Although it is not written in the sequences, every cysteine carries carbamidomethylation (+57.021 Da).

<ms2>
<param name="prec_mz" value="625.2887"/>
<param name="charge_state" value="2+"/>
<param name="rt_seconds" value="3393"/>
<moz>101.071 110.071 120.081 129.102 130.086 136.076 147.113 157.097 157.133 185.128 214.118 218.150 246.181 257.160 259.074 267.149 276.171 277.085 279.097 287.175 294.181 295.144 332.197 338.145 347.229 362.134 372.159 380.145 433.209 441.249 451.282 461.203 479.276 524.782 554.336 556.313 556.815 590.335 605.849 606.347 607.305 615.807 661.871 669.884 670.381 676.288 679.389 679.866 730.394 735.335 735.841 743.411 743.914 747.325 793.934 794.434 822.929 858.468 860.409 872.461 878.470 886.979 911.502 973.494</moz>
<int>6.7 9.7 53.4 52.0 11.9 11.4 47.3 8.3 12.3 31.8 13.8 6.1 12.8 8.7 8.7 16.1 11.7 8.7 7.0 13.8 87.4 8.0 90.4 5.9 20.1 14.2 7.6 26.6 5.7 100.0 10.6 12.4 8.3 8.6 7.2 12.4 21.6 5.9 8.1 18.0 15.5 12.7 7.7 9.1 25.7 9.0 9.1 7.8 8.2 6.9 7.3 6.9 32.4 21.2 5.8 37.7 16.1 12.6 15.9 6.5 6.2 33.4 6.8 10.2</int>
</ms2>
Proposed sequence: EM(ox)ILAEDAEGR - good
Modifications: oxidation on M2
Monoisotopic mass: 1248.5656 Da
Mass error: -2.2 ppm
Bonds covered: 4 of 10
Neutral mass: 1248.563 Da
Ion assignments: b2-18 259.074, b2 277.085, b3-18 372.159, y6 676.288, y7 747.325, y8 860.409, y9 973.494

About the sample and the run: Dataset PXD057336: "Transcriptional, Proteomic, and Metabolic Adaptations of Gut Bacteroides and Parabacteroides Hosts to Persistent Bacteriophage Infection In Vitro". Peptides were generated by digestion with trypsin. Measured on Orbitrap Exploris 480 (HCD).